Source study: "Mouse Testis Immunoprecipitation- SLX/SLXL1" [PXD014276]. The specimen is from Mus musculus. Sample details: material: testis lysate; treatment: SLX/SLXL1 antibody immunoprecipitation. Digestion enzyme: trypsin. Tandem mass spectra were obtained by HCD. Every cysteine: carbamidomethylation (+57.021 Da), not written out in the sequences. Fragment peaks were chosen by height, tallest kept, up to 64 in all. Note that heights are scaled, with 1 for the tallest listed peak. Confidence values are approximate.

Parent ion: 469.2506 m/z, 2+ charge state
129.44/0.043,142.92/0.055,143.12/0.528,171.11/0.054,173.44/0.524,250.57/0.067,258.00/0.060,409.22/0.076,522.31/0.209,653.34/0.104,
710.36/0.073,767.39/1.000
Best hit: GLGGMLFSR
Chance of being right: 99%
Could also be: none in contention
Mods: none
Elemental formula: C41H68N12O11S
Calculated monoisotopic mass: 936.4851 Da
Mass error: +1.6 ppm
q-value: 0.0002
Organism: Mus musculus
Neutral mass: 936.487 Da
Order taken from the database: G1-L2, F7-R9
Peak assignments:
  143.12 a2+
  171.11 b2+
  409.22 y3+
  522.31 y4+
  653.34 y5+
  710.36 y6+
  767.39 y7+